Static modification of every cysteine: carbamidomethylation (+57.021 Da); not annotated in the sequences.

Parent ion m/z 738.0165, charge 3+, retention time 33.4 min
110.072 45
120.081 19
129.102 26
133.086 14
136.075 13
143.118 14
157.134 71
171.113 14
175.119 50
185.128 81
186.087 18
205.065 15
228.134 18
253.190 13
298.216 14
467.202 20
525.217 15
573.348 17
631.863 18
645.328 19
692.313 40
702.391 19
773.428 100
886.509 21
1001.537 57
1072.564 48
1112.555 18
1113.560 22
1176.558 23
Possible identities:
- ANSGHPGAPM[Oxidation]GM[Oxidation]ADIAEVLWR, probability 0.99
Mods: oxidation on M10 and oxidation on M12; Formula: C94H146N28O30S2; Calculated monoisotopic mass: 2211.0201 Da; Measured neutral mass: 2211.028 Da; Stretches of unproven order: A1-N2, S3-H5, P6-A8, P9-M12, V18-W20
Assigned peaks:
110.072  immonium H
157.134  int(IA-CO)
175.119  y1
185.128  int(IA)
186.087  b2
205.065  int(M[Oxidation]G)
467.202  b5
573.348  y4
692.313  b8
702.391  y5
773.428  y6
886.509  y7
1001.537  y8
1072.564  y9

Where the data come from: For digestion, trypsin was used. Acquisition details: instrument Q Exactive, fragmentation HCD.